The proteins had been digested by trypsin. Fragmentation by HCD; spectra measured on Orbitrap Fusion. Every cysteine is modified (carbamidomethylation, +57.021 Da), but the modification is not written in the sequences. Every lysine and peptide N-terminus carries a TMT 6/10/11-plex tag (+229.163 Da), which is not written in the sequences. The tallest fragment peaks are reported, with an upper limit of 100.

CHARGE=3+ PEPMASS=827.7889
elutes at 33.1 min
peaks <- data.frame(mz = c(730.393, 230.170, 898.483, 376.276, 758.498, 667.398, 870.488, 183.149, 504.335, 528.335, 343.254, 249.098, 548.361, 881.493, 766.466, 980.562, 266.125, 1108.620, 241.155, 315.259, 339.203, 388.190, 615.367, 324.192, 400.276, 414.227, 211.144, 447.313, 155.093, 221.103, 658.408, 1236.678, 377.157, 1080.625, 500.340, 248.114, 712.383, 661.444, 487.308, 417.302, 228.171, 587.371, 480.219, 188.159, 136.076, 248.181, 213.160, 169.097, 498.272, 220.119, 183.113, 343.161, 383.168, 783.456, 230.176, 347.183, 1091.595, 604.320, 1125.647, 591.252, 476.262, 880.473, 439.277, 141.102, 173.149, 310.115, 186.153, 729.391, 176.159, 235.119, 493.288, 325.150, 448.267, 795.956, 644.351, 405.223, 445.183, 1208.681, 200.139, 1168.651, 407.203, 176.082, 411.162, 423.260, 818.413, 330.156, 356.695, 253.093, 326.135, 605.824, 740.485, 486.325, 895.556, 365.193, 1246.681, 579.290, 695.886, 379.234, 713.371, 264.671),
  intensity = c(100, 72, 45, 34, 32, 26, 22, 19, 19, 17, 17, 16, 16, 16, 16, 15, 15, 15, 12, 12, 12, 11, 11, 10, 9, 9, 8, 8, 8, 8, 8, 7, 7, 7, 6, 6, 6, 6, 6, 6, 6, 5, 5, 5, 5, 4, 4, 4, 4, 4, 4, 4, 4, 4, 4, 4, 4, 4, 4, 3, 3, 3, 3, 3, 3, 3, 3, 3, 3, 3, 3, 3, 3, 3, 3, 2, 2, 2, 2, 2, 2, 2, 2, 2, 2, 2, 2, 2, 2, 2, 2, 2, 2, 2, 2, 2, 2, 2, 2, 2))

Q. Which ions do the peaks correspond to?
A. y1+ 376.276 | y2+ 504.335 | y3+ 667.398 | y4+ 766.466 | y5+ 881.493 | y6+ 980.562 | b1+ 343.254 | b2+ 400.276 | b3+ 528.335 | b4+ 615.367 | b5+ 730.393 | b7+ 898.483 | b9+ 1108.620 | b10+ 1236.678 | y2-H2O+ 486.325 | y2-NH3+ 487.308 | b5-H2O+ 712.383 | b5-NH3+ 713.371 | b7-H2O+ 880.473 | b9-NH3+ 1091.595 | a1+ 315.259 | a3+ 500.340 | a4+ 587.371 | a7+ 870.488 | a9+ 1080.625 | a10+ 1208.681 | PA-CO internal 141.102 | PA internal 169.097 | PL-CO internal 183.149 | PL internal 211.144 | QH internal 266.125 | PLQ internal 339.203 | QVD internal 343.161 | HQV internal 365.193 | PAPL internal 379.234 | PLQH internal 476.262 | HQVD internal 480.219 | PLQHQ internal 604.320 | PAPLQH internal 644.351 | Y immonium 136.076 | cleaved tag 230.170

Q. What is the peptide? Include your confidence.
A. LGQSDPAPLQHQVDVYQK - 99%

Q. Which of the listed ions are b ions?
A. b1, b2, b3, b4, b5, b7, b9 and b10.

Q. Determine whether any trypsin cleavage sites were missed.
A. No missed sites.

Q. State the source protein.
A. Transketolase (Tkt, P50137), residues 187 to 204.

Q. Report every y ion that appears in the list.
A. y1, y2, y3, y4, y5 and y6.